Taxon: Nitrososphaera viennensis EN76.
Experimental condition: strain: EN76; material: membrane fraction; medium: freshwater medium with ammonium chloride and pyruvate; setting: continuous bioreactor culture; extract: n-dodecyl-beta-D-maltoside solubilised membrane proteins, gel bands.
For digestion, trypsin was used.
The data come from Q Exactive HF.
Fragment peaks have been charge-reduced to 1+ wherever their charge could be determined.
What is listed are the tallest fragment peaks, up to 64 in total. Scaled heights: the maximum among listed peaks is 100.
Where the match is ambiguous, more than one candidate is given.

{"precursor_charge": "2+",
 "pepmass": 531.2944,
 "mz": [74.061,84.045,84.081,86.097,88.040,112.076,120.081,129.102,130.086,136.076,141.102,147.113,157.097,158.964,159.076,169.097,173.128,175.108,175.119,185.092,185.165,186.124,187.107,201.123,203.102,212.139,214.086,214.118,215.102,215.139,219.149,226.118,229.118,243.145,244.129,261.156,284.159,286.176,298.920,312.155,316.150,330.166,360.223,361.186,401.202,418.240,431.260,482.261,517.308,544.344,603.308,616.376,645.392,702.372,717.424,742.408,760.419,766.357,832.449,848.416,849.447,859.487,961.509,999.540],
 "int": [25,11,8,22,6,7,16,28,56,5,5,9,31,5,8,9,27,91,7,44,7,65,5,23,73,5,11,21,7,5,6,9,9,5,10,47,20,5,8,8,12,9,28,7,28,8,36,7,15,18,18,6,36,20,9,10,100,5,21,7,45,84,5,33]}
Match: TTVDTLAVNK
Confidence: 99%
Not ruled out: none close
Mods: none | Molecular formula: C45H80N12O17 | Monoisotopic mass: 1060.5764 Da | Error: -2.1 ppm | Protein match: histidine kinase (NVIE_026350, A0A060HK76) | Position in protein: 242-251 | Observed mass: 1060.574 Da | Residues whose order the peaks leave open: none
Peak identities: {"a1+": 74.061, "imm K-NH3": 84.081, "imm L/I": 86.097, "imm D": 88.040, "y1-H2O+": 129.102, "y1-NH3+": 130.086, "y1+": 147.113, "int TV-CO": 173.128, "a2+": 175.108, "b2-H2O+": 185.092, "int VN-CO": 186.124, "int VD-CO": 187.107, "int TV": 201.123, "b2+": 203.102, "int VN": 214.118, "int VD": 215.102, "int TL": 215.139, "y2-H2O+": 243.145, "y2-NH3+": 244.129, "y2+": 261.156, "b3-H2O+": 284.159, "int TLA": 286.176, "int DTL-H2O": 312.155, "int TVD": 316.150, "int DTL": 330.166, "y3+": 360.223, "int DTLA": 401.202, "y4+": 431.260, "y5+": 544.344, "y6+": 645.392, "b7+": 702.372, "y7-H2O+": 742.408, "y7+": 760.419, "y8+": 859.487}